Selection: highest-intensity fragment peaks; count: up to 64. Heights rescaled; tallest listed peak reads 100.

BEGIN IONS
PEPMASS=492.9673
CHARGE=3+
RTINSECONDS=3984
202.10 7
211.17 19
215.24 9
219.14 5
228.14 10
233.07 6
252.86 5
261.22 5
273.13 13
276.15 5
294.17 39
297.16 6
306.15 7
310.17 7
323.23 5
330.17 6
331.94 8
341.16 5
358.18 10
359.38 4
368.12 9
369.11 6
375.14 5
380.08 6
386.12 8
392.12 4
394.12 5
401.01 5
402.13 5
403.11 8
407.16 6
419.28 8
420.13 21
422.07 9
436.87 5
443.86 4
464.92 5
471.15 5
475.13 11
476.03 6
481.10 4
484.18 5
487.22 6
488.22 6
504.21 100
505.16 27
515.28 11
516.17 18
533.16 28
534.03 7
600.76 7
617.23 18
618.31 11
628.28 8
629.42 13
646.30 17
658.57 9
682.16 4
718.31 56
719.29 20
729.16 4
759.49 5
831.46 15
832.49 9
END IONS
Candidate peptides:
* INSAFIITIPIFK | 0.99
Modified residues: none
Chemical formula: C73H117N15O17
Theoretical neutral mass: 1475.8752 Da
Mass error: +3.3 ppm
Explained intensity: 59%
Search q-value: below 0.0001
Source protein: Uncharacterized protein YceH (yceH, O34833)
Species: Bacillus subtilis
Residues the ladder does not order: I1-N2, S3-A4, F12-K13
Assigned peaks:
504.21 y4
718.31 y6
294.17 y2
533.16 b5
505.16 y4 iso1
719.29 y6 iso1
516.17 b5-NH3
617.23 y5
646.30 b6
831.46 y7
515.28 b5-H2O
228.14 b2
358.18 a4
832.49 y7 iso1
368.12 b4-H2O
386.12 b4
628.28 b6-H2O
534.03 b5 iso1
407.16 y3
759.49 b7
276.15 y2-H2O

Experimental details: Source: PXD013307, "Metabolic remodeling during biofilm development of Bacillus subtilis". Sample organism: Bacillus subtilis subsp. subtilis NCIB 3610 = ATCC 6051 = DSM 10. Sample details: strain: NCIB 3610; material: pellicle biofilm cells; time: 28 h. The peptides result from digestion with trypsin. Fragmentation used: HCD. Low-resolution MS/MS; allow 0.5 m/z on fragment masses.